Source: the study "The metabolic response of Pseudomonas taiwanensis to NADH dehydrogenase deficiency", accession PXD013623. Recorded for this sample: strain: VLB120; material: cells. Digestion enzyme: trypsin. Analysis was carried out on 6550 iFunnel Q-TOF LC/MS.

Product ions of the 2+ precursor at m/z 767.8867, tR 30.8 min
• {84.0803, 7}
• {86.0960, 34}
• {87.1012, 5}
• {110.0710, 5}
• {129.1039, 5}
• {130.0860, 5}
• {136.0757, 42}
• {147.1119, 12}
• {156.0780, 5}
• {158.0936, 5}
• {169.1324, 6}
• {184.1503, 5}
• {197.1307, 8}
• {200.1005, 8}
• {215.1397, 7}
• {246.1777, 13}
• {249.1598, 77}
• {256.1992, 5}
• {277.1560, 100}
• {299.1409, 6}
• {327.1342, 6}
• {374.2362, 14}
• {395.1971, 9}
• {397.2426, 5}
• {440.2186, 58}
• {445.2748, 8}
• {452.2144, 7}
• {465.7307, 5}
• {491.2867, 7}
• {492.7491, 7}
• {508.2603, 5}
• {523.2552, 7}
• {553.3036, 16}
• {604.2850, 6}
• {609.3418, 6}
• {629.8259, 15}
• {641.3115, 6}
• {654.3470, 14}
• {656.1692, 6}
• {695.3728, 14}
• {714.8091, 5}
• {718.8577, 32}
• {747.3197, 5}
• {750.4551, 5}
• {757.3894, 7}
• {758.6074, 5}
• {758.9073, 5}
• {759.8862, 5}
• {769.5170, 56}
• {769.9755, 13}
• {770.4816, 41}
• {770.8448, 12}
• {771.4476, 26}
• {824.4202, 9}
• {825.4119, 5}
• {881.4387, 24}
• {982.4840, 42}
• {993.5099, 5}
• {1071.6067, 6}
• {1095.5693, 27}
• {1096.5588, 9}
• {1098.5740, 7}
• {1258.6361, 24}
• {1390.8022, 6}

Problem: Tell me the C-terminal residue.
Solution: Lysine, symbol K.

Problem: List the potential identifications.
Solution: IYYLTGESYAQVK - very strong

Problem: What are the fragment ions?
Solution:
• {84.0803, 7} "imm K-NH3"
• {86.0960, 34} "imm L/I"
• {87.1012, 5} "none"
• {110.0710, 5} "none"
• {129.1039, 5} "y1-H2O"
• {130.0860, 5} "y1-NH3"
• {136.0757, 42} "imm Y"
• {147.1119, 12} "y1"
• {156.0780, 5} "none"
• {158.0936, 5} "none"
• {169.1324, 6} "none"
• {184.1503, 5} "none"
• {197.1307, 8} "internal-LT-H2O"
• {200.1005, 8} "none"
• {215.1397, 7} "internal-LT"
• {246.1777, 13} "y2"
• {249.1598, 77} "a2"
• {256.1992, 5} "none"
• {277.1560, 100} "b2"
• {299.1409, 6} "internal-YY-CO"
• {327.1342, 6} "internal-YY"
• {374.2362, 14} "y3"
• {395.1971, 9} "none"
• {397.2426, 5} "none"
• {440.2186, 58} "b3"
• {445.2748, 8} "y4"
• {452.2144, 7} "none"
• {465.7307, 5} "none"
• {491.2867, 7} "none"
• {492.7491, 7} "none"
• {508.2603, 5} "none"
• {523.2552, 7} "none"
• {553.3036, 16} "b4"
• {604.2850, 6} "none"
• {609.3418, 6} "none"
• {629.8259, 15} "y11(2+)"
• {641.3115, 6} "none"
• {654.3470, 14} "b5"
• {656.1692, 6} "none"
• {695.3728, 14} "y6"
• {714.8091, 5} "none"
• {718.8577, 32} "none"
• {747.3197, 5} "none"
• {750.4551, 5} "none"
• {757.3894, 7} "none"
• {758.6074, 5} "none"
• {758.9073, 5} "none"
• {759.8862, 5} "none"
• {769.5170, 56} "none"
• {769.9755, 13} "none"
• {770.4816, 41} "none"
• {770.8448, 12} "none"
• {771.4476, 26} "none"
• {824.4202, 9} "y7"
• {825.4119, 5} "none"
• {881.4387, 24} "y8"
• {982.4840, 42} "y9"
• {993.5099, 5} "none"
• {1071.6067, 6} "none"
• {1095.5693, 27} "y10"
• {1096.5588, 9} "none"
• {1098.5740, 7} "none"
• {1258.6361, 24} "y11"
• {1390.8022, 6} "none"

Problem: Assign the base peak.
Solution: The identity of the m/z 277.1560 peak is b2: the first 2 residues (IY), charge 1+.

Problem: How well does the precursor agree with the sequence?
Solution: By calculation the m/z is 767.8930, which means an error of -8.2 ppm.

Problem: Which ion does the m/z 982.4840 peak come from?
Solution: The peak at m/z 982.4840 is the ion y9, which here means the last 9 residues (TGESYAQVK), charge 1+.

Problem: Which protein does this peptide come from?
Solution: Chaperone protein HtpG (htpG, A0A7L9GEP6), residues 436 to 448.